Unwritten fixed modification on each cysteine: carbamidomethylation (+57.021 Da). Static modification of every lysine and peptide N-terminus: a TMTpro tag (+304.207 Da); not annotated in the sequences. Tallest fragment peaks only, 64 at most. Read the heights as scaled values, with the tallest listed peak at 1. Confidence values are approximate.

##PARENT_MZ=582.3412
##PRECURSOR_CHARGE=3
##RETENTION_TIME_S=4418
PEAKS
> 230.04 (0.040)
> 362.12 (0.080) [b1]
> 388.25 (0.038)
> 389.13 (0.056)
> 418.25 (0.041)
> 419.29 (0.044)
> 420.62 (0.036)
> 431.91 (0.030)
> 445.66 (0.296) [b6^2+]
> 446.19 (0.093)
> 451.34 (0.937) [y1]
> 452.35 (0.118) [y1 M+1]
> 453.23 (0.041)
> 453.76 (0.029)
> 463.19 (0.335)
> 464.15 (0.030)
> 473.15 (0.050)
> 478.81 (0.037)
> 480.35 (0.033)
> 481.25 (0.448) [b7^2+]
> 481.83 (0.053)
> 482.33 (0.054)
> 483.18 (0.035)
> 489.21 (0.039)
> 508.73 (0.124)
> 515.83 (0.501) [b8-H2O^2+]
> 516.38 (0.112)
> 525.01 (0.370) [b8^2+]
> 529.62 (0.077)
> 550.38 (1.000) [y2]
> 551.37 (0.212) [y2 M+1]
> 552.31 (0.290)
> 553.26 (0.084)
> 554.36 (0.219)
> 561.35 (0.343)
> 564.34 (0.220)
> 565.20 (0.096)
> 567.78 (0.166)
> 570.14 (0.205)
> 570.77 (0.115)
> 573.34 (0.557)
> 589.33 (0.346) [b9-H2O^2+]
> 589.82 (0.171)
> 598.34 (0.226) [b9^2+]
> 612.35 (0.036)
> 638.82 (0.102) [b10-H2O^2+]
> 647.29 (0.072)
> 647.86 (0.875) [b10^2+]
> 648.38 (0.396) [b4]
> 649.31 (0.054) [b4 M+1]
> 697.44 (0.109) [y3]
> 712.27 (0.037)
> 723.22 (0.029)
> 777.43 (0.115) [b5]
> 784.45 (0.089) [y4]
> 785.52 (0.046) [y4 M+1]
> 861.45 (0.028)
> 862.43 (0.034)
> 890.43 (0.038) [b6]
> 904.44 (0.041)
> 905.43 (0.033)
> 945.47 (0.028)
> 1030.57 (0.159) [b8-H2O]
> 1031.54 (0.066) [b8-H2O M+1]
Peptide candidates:
1. GQSAELASFVK (0.99)
Modifications: only the fixed ones
Molecular formula: C66[13C]14H131N15[15N]4O23
Monoisotopic mass: 1744.0016 Da
Precursor mass error: +0.1 ppm
Cleavages seen: 8 of 10
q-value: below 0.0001
Organism: Streptomyces formicae
Measured neutral mass: 1744.002 Da
Residues whose order the peaks leave open: Q2-A4

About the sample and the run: Sample source (organism): Streptomyces formicae. Sample details: material: whole-cell biomass; medium: SFM agar; time: 5 days growth. The digest was prepared with trypsin. Fragmentation by CID; spectra measured on Orbitrap Eclipse. Fragment masses are of low resolution, good to about 0.5 m/z.